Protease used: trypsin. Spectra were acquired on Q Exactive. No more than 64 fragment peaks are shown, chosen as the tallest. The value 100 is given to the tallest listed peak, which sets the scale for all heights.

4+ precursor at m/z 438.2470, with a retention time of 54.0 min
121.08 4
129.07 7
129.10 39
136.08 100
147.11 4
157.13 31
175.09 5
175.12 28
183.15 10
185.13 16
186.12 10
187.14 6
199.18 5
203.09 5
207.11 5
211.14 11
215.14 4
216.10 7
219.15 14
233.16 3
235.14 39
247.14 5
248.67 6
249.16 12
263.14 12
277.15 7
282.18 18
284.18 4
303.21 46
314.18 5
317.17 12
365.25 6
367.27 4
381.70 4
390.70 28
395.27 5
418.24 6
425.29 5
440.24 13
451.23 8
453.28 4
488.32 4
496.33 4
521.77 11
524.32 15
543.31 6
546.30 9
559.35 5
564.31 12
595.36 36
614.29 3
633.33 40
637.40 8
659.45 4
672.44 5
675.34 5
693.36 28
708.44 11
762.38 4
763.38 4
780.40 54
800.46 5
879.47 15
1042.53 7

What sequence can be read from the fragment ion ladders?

The neutral mass is 1748.959 Da for the 4+ precursor at m/z 438.2470.

Stepping through the y ions from the C-terminus, beginning from water plus a proton (19.018):
y1 175.12: +156.10 = R
y2 303.21: +128.09 = K
y3 418.24: +115.03 = D
y4 546.30: +128.06 = Q
y5 633.33: +87.03 = S
y6 780.40: +147.07 = F
y7 879.47: +99.07 = V
y8 1042.53: +163.06 = Y
Last y ion to MH+: 707.44 = a stretch of undetermined residues

The b ions, taken from the N-terminus, build up from a proton (1.007):
b? 129.07: +128.06 = a gap that may be Q, or A + G (this step gives no order)
b? 314.18: +185.11 = a gap that may be G + K (this step gives no order)
b? 524.32: +210.14 = a gap that may be L/I + P (this step gives no order)
b? 595.36: +71.04 = A
b? 708.44: +113.08 = L/I

Sequence with mass gaps: <128.06><185.11><210.14>ALYVFSQDKR. L stands for leucine or isoleucine, which have the same mass.

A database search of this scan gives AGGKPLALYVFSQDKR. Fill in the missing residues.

128.06 = AG (calculated 128.059)
185.11 = GK (calculated 185.116)
210.14 = PL (calculated 210.137)
The whole peptide comes to 1748.957 Da, against 1748.959 measured.

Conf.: 99%
Assignments:
129.07 → b2
136.08 → Y immonium
157.13 → internal LA-CO
175.12 → y1
183.15 → internal PL-CO
185.13 → internal LA
186.12 → internal GK
211.14 → internal PL
216.10 → internal SQ
219.15 → internal VF-CO
235.14 → internal YV-CO
247.14 → internal VF
249.16 → internal LY-CO
263.14 → internal YV
277.15 → internal LY
282.18 → internal PLA
303.21 → y2
314.18 → b4
317.17 → y5++
381.70 → y6-H2O++
390.70 → y6++
395.27 → internal PLAL
418.24 → y3
440.24 → y7++
496.33 → a6
521.77 → y8++
524.32 → b6
546.30 → y4
595.36 → b7
633.33 → y5
708.44 → b8
763.38 → y6-NH3
780.40 → y6
879.47 → y7
1042.53 → y8